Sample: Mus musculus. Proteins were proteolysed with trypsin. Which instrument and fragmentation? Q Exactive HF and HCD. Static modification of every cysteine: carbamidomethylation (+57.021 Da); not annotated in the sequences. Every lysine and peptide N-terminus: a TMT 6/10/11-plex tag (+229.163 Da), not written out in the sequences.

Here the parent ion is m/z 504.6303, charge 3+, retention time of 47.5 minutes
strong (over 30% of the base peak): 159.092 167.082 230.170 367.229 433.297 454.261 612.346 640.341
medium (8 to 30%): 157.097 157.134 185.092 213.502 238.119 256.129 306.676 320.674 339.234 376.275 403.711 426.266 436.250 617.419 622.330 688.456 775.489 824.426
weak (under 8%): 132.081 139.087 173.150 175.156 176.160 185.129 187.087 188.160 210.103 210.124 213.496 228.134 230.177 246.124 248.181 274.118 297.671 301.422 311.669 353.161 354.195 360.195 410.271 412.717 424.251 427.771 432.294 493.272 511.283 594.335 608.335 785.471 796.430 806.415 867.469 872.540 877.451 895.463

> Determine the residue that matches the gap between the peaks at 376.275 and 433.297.
Subtraction gives 57.022, which matches the residue mass of glycine (G) (57.021).

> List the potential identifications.
HSWPSALAGK 99%

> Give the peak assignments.
internal-PS-CO = 157.097; internal-AL-CO = 157.134; imm W = 159.092; internal-PS-H2O = 167.082; internal-PS = 185.092; internal-AL = 185.129; cleaved tag = 230.170; internal-PSA-H2O = 238.119; internal-SW-CO = 246.124; internal-PSA = 256.129; internal-SW = 274.118; b3-H2O²⁺ = 311.669; b3²⁺ = 320.674; a1 = 339.234; b4-H2O²⁺ = 360.195; b1 = 367.229; y1 = 376.275; b5-H2O²⁺ = 403.711; b5²⁺ = 412.717; a2 = 426.266; y7-H2O²⁺ = 427.771; y2 = 433.297; b2-H2O = 436.250; b2 = 454.261; a3 = 612.346; y4 = 617.419; b3-H2O = 622.330; b3 = 640.341; y5 = 688.456; y6 = 775.489; a5 = 796.430; b5-H2O = 806.415; b5 = 824.426; a6 = 867.469; y7 = 872.540; b6-H2O = 877.451; b6 = 895.463

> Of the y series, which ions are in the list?
y1, y2, y4, y5, y6 and y7.